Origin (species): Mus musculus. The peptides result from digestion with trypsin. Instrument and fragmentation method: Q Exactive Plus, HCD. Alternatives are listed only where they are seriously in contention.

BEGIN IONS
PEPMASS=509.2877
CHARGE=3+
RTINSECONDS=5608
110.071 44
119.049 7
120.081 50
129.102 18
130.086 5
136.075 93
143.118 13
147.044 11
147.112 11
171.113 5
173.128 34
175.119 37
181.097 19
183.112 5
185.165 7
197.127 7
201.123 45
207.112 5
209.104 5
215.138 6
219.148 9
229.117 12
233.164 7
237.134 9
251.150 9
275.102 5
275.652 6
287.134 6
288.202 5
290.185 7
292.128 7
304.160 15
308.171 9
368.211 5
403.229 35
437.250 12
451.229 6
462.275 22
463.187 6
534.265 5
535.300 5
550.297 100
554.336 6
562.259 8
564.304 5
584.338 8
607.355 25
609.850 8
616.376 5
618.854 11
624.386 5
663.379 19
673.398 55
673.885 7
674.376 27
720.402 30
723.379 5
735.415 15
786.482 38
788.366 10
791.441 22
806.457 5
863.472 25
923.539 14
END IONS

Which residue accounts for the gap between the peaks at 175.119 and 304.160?
Spacing 129.041 -> glutamate (E), residue mass 129.043.

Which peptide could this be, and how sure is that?
SIVHAVQAGIFVER
Estimated confidence: confident
Alternatives: n/a

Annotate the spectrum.
110.071 imm H, 120.081 imm F, 143.118 internal-AV-CO, 171.113 internal-AV, 173.128 a2, 175.119 y1, 183.112 b2-H2O, 201.123 b2, 209.104 internal-HA, 229.117 internal-VE, 237.134 internal-VH, 275.652 y4^2, 287.134 y2-NH3, 304.160 y2, 308.171 internal-VHA, 368.211 b7^2, 403.229 y3, 437.250 b4, 550.297 y4, 607.355 b6, 663.379 y5, 720.402 y6, 735.415 b7, 791.441 y7, 806.457 b8, 863.472 b9
Probable co-eluting peptide: YQEALHLGSQLLR/3 at m/z 509.95, with 288.202 y2, 292.128 b2, 616.376 y5, 673.398 y6, 786.482 y7, 923.539 y8